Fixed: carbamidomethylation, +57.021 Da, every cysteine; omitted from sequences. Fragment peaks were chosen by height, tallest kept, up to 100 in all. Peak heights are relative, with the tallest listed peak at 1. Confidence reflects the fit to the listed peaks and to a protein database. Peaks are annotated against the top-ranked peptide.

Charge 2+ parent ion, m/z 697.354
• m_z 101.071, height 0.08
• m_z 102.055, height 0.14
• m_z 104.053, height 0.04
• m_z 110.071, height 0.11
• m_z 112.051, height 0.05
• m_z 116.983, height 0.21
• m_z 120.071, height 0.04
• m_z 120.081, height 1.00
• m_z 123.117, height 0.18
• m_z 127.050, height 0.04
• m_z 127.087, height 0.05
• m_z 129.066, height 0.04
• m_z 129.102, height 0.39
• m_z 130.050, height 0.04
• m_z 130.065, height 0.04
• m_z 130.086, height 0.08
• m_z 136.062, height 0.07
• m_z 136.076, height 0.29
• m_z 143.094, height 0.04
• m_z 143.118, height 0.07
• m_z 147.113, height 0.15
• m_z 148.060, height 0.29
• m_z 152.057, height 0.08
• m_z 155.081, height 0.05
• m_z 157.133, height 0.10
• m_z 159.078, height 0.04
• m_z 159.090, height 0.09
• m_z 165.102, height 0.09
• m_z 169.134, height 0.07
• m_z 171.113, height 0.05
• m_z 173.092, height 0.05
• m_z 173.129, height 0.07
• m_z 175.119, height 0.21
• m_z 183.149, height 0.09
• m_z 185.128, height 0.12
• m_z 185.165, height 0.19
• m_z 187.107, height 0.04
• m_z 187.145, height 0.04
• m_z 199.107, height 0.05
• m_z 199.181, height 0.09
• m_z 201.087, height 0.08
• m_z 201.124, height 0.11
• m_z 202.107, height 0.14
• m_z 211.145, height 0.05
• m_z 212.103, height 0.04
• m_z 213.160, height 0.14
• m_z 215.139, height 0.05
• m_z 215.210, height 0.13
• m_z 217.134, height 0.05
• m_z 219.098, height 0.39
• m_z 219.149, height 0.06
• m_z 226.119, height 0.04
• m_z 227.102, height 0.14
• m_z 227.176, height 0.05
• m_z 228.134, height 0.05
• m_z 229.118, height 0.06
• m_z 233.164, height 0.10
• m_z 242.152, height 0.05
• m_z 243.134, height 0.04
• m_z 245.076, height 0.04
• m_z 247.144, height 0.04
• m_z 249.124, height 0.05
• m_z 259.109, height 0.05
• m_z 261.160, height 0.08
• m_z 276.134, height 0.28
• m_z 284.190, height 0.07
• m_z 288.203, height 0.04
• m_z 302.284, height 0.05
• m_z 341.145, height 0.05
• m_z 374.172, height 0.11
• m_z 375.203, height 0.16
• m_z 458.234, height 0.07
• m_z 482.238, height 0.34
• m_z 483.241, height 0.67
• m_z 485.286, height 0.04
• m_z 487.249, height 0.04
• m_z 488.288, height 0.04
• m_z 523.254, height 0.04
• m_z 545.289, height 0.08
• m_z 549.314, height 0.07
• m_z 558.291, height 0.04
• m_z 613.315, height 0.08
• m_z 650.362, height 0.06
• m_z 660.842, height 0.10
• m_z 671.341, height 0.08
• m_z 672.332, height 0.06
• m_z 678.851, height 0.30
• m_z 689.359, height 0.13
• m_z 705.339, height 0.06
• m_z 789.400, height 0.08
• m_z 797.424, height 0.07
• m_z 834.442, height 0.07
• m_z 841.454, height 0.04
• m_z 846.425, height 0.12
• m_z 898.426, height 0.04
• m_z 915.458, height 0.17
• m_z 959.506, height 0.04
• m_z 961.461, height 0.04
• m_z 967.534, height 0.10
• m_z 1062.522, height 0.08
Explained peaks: 148.060: y1+ +E | 219.098: y2+ +A | 705.339: y6+ | 276.134: b2+ +FQ | 375.203: b3+ +V | 488.288: b4+ +L | 689.359: b6+ +SN | 915.458: b8+ +PE | 1062.522: b9+ +F | 130.050: y1-H2O+ | 201.087: y2-H2O+ | 259.109: b2-NH3+ | 558.291: b5-NH3+ | 671.341: b6-H2O+ | 672.332: b6-NH3+ | 898.426: b8-NH3+ | 341.145: internal-NPE | 374.172: internal-PEF | 101.071: Q immonium | 102.055: E immonium | 120.081: F immonium
Candidates:
1) FQVLSNPEFLAE (confident, 99%)
Molecular formula: C65H96N14O20 | Bonds covered: 8 of 11 | Protein: UDP-glucose 6-dehydrogenase (UGD, D7FGR7) | Location: 144-155 | Taxon: Ectocarpus siliculosus | Neutral mass: 1392.693 Da | Termini: one end was not made by the enzyme | Residues whose order the peaks leave open: F1-Q2, S5-N6, P7-E8

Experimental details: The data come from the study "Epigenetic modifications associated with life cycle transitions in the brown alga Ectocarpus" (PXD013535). Species: Ectocarpus siliculosus. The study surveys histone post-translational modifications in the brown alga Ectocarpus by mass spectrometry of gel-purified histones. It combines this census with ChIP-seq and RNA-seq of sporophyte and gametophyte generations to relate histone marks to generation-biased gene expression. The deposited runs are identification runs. Peptides were generated by digestion with trypsin. Run on Q Exactive HF-X, fragmented with HCD.